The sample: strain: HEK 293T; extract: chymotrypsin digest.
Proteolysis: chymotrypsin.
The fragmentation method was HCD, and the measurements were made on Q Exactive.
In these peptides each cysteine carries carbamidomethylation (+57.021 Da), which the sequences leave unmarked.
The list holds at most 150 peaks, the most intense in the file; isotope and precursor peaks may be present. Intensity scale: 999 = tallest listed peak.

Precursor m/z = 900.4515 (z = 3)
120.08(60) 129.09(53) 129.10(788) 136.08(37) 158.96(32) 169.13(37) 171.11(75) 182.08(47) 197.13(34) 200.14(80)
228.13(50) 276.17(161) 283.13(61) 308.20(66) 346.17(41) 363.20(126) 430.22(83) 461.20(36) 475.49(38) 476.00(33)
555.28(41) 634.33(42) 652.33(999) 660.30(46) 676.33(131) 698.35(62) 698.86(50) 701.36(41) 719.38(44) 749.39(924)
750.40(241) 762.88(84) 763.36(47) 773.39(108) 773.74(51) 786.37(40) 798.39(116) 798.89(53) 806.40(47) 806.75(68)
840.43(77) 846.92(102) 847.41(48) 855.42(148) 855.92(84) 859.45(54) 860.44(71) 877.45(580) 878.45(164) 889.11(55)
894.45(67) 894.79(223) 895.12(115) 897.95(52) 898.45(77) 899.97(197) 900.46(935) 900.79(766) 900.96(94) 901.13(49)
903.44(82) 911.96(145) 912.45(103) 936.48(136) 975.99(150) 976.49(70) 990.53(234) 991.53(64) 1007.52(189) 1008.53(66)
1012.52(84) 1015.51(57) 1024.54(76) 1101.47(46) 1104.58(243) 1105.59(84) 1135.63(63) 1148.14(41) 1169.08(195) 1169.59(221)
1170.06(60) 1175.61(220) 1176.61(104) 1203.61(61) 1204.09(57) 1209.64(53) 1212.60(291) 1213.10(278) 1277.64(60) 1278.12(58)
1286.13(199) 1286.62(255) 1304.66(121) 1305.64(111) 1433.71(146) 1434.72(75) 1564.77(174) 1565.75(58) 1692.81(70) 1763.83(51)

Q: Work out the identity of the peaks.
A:
- 652.33: y5
- 900.46: p 3+
- 749.39: y6
- 900.79: p 3+ iso1
- 877.45: y7
- 1212.60: y21 2+
- 1213.10: y21 2+ iso1
- 1104.58: y9
- 750.40: y6 iso1
- 990.53: y8
- 894.79: p-NH3 3+
- 1169.59: y20 2+ iso1
- 1175.61: y10
- 1286.13: y22 2+
- 1169.08: y20 2+
- 1007.52: b9
- 1564.77: y13
- 878.45: y7 iso1
- 276.17: b2
- 975.99: b17 2+
- 855.42: b15 2+
- 1433.71: y12
- 911.96: b16 2+
- 936.48: b8
- 676.33: b6
- 363.20: b3
- 1304.66: y11
- 798.39: b14 2+
- 895.12: p-NH3 3+ iso1
- 1176.61: y10 iso1
- 912.45: b16 2+ iso1
- 846.92: y14 2+
- 1105.59: y9 iso1
- 1012.52: y17 2+
- 855.92: b15 2+ iso1
- 762.88: b13 2+
- 430.22: y7-H2O 2+
- 903.44: b16-NH3 2+
- 200.14: int. AK
- 1434.72: y12 iso1
- 860.44: y7-NH3
- 1692.81: y14
- 976.49: b17 2+ iso1
- 894.45: p-H2O 3+
- 1008.53: b9 iso1
- 991.53: y8 iso1
- 1135.63: b10
- 698.35: b12 2+
- 1203.61: y21-H2O 2+
- 283.13: y2
- 120.08: immonium F
- 1277.64: y22-NH3 2+
- 1204.09: y21-NH3 2+
- 1015.51: b18-H2O 2+
- 859.45: y7-H2O
- 798.89: b14 2+ iso1
- 228.13: int. NI
- 698.86: b12 2+ iso1
- 182.08: y1
- 634.33: y5-H2O
- 346.17: b3-NH3
- 136.08: immonium Y
- 461.20: int. PTDF

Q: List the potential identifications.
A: KFSPTDFLAKMEEANIQPNRVTY (99%)

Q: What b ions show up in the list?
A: b2, b3, b6, b8, b9, b10, b12, b13, b14, b15, b16 and b17.

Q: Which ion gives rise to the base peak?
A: The peak at m/z 652.33 comes from y5, that is, the last 5 residues (NRVTY), charge 1+.

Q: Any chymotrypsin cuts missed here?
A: The chain stayed uncut after F2, F7 and L8, which makes 3.